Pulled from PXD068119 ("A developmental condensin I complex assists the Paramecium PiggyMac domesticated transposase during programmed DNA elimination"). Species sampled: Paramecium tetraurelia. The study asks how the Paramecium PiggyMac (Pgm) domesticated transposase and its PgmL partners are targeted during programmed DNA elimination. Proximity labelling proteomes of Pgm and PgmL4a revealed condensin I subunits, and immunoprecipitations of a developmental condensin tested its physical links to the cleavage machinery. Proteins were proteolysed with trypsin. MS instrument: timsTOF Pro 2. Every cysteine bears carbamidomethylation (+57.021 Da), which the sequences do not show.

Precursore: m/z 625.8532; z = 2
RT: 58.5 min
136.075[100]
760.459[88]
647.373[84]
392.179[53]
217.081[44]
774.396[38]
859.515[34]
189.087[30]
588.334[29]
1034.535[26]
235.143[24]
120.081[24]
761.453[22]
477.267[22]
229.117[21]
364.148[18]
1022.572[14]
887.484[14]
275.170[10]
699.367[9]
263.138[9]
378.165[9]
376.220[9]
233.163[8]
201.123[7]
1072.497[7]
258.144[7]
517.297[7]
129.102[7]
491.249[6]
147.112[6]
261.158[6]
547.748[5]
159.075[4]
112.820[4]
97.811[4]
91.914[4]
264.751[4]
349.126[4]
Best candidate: LDYVLGLTTQK (99%)
Modifications: none
Theoretical neutral mass: 1249.6918 Da
Error: +0.0 ppm
Precursor neutral mass: 1249.692 Da
Order not fixed by the main ion series: L1-D2, G6-L7
Ions assigned:
m/z 147.11: y1
m/z 275.17: y2
m/z 376.22: y3
m/z 477.27: y4
m/z 647.37: y6
m/z 760.46: y7
m/z 859.52: y8
m/z 1022.57: y9
m/z 229.12: b2
m/z 392.18: b3
m/z 491.25: b4
m/z 129.10: y1-H2O
m/z 258.14: y2-NH3
m/z 201.12: a2
m/z 235.14: int(YV-CO)
m/z 263.14: int(YV)
m/z 378.17: int(DYV)
m/z 136.08: Y immonium